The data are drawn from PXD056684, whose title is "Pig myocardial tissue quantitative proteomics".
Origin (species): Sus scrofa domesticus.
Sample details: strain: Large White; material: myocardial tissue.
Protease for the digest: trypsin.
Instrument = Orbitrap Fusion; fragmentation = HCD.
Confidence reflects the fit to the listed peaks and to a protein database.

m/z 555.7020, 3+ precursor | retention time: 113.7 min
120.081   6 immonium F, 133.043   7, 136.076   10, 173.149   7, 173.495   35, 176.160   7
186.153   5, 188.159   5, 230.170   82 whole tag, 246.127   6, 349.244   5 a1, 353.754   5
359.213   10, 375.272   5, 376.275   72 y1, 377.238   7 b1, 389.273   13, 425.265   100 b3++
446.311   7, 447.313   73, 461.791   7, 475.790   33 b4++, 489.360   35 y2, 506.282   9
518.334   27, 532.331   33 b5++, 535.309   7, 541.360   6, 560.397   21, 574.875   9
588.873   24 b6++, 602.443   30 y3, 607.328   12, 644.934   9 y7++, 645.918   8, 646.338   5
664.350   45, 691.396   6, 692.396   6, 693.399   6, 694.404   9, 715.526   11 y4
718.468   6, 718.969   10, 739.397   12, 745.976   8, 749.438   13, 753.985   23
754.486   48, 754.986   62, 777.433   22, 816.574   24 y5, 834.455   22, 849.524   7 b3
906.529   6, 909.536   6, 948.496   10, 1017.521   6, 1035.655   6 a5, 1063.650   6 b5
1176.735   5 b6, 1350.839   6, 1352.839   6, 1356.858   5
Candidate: (tmt)-FK(tmt)DTIILK(tmt)
Match confidence: confident
Modified residues: a TMT 6/10/11-plex tag on the N-terminus, a TMT 6/10/11-plex tag on K2 and a TMT 6/10/11-plex tag on K8
Share of listed intensity explained: 43%
Bond coverage: 6 of 7
Probably co-isolated: (tmt)-EFTGLGNC(cam)LAK(tmt)/3 at m/z 556.64, with y2 447.313, b2 506.282, y3 560.397, b3 607.328, b4 664.350, b5 777.433, b6 834.455, b7 948.496